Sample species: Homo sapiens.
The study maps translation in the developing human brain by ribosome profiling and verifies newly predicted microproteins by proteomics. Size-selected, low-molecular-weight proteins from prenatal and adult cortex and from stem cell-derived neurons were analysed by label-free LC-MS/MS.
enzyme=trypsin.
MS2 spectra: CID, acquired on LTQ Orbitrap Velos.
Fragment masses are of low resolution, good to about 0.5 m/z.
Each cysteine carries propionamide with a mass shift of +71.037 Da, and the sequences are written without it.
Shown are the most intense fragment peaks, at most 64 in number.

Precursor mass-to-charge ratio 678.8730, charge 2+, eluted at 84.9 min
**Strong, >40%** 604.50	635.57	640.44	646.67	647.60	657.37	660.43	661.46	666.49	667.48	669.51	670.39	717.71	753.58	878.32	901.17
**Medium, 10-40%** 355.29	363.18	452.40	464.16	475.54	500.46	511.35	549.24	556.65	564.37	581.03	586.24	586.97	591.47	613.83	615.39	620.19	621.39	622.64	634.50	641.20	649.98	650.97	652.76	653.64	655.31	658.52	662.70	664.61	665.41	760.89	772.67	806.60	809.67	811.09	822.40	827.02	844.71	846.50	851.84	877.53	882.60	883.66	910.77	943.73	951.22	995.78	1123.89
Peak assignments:
m/z 604.50: y5
m/z 846.50: y7 +EI
m/z 511.35: b5
m/z 640.44: b6 +E
m/z 753.58: b7 +I
m/z 882.60: b8 +E
m/z 995.78: b9 +L
m/z 1123.89: b10 +Q
Likeliest peptide: VLQGLEIELQSQ (98%)
Modifications: none
Formula: C59H101N15O21
Precursor mass error: +1.3 ppm
Share of listed intensity explained: 19%
Backbone bonds with an ion: 6 of 11
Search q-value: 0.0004
Source protein: Keratin, type I cytoskeletal 16 (KRT16, P08779)
Precursor neutral mass: 1355.731 Da
Cleavage: one end was not made by the enzyme